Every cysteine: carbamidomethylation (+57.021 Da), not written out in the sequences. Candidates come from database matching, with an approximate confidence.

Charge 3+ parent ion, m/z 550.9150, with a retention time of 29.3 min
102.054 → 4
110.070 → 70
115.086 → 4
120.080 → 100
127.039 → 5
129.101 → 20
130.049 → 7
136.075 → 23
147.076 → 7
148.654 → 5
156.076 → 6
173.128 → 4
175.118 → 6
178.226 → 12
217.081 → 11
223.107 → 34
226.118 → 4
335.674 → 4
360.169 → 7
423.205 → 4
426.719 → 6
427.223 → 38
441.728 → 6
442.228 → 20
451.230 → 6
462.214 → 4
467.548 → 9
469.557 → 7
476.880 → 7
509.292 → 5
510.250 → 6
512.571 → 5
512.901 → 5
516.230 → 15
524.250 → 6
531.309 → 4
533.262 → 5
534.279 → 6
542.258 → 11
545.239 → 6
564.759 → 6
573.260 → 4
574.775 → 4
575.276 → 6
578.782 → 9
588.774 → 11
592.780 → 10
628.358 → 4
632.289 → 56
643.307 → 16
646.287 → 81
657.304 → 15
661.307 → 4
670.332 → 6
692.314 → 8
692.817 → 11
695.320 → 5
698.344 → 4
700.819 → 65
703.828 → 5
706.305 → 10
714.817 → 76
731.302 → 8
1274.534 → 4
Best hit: DEGRSGESGRPYHFG
Confidence: near certain, 99%
Modified residues: none
Precursor error: +3.0 ppm
Backbone bonds with an ion: 8 of 14
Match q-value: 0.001
Taxon: Hordeum vulgare
Stretches of unproven order: G3-S5, G6-E7, S8-R10, F14-G15
Assigned peaks:
* 102.05 = immonium E
* 110.07 = immonium H
* 120.08 = immonium F
* 136.08 = immonium Y
* 217.08 = a2
* 223.11 = y2
* 360.17 = y3
* 469.56 = y13+++
* 512.57 = y14+++
* 512.90 = y14+++ M+1
* 516.23 = b10++
* 545.24 = b5
* 564.76 = b11++
* 646.29 = b12++
* 695.32 = y13-NH3++
* 703.83 = y13++
* 706.31 = b13-NH3++
* 714.82 = b13++
* 731.30 = b7
* 1274.53 = b12-NH3

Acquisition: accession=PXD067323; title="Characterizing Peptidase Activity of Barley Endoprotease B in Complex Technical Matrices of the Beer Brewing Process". Species in the dataset: Hordeum vulgare subsp. vulgare and Komagataella phaffii. No protease digestion was performed before the peptides were measured. Precursors were fragmented using HCD; instrument: Orbitrap Fusion Lumos.